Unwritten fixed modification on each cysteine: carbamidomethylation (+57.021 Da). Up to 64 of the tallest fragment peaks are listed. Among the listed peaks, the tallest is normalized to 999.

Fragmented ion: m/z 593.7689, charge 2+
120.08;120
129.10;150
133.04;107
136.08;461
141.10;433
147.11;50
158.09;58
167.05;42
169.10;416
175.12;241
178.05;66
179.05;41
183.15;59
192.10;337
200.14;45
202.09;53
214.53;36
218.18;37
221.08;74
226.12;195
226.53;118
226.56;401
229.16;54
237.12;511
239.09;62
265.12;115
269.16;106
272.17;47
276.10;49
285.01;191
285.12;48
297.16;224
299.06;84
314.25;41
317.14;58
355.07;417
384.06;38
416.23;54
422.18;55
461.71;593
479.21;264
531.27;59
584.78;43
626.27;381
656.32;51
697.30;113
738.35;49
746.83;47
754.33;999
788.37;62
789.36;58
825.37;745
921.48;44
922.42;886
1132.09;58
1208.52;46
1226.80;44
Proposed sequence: YTPAGAFGSCR
Match probability: 99%
Modifications: only the fixed ones | Formula: C51H75N15O16S | Explained intensity: 68% | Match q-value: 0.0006 | Protein's organism: Fervidobacterium changbaicum | Order not fixed by the main ion series: Y1-T2, G8-C10
Assigned peaks:
F immonium 120.08
C(cam) immonium 133.04
Y immonium 136.08
internal PA-CO 141.10
y1-NH3+ 158.09
internal PA 169.10
y1+ 175.12
internal PAG 226.12
a2+ 237.12
b2+ 265.12
internal PAGA 297.16
y2-H2O+ 317.14
y9++ 461.71
y4+ 479.21
y5+ 626.27
y6+ 697.30
y7+ 754.33
y8+ 825.37
y9+ 922.42

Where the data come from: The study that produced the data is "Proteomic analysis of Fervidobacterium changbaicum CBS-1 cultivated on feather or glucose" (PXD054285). The sample under study is from Fervidobacterium changbaicum. The sample: strain: CBS-1; genome: CP026721. Enzyme used for proteolysis: trypsin. Mass spectrometer: Orbitrap Exploris 480.